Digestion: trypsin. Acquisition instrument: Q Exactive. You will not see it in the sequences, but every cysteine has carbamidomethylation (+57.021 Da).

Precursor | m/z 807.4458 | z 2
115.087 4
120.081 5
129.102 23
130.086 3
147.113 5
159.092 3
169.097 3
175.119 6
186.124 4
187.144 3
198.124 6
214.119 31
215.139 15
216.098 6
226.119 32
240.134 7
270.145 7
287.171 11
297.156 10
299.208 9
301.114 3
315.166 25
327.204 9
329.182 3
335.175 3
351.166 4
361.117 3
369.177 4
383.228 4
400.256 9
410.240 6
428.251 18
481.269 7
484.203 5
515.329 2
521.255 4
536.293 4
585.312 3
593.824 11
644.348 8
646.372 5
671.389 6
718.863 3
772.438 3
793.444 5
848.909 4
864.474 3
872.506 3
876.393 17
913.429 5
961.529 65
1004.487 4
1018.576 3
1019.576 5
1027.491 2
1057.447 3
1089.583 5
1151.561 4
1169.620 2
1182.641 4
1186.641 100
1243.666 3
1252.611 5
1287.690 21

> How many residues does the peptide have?
15 residues in total.

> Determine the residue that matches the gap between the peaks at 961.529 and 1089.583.
Measured gap 128.054 versus residue mass 128.059: a match to glutamine (Q).

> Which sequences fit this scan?
GGVITPQPAFMQLVR
Certainty: high
Competing matches: none close

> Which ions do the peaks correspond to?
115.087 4 ?
120.081 5 F immonium
129.102 23 ?
130.086 3 ?
147.113 5 ?
159.092 3 ?
169.097 3 internal PA
175.119 6 y1
186.124 4 a3
187.144 3 internal IT-CO
198.124 6 internal PQ-CO
214.119 31 b3
215.139 15 internal IT
216.098 6 ?
226.119 32 internal PQ
240.134 7 ?
270.145 7 ?
287.171 11 ?
297.156 10 internal QPA
299.208 9 a4
301.114 3 ?
315.166 25 ?
327.204 9 b4
329.182 3 ?
335.175 3 ?
351.166 4 ?
361.117 3 ?
369.177 4 ?
383.228 4 ?
400.256 9 a5
410.240 6 b5-H2O
428.251 18 b5
481.269 7 y8++
484.203 5 ?
515.329 2 y4
521.255 4 ?
536.293 4 ?
585.312 3 y10-NH3++
593.824 11 y10++
644.348 8 y11++
646.372 5 y5
671.389 6 ?
718.863 3 ?
772.438 3 ?
793.444 5 y6
848.909 4 ?
864.474 3 y7
872.506 3 ?
876.393 17 ?
913.429 5 ?
961.529 65 y8
1004.487 4 ?
1018.576 3 ?
1019.576 5 ?
1027.491 2 ?
1057.447 3 ?
1089.583 5 y9
1151.561 4 ?
1169.620 2 y10-NH3
1182.641 4 ?
1186.641 100 y10
1243.666 3 ?
1252.611 5 ?
1287.690 21 y11

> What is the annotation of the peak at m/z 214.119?
At m/z 214.119 the ion is b3, which denotes the first 3 residues (GGV), charge 1+.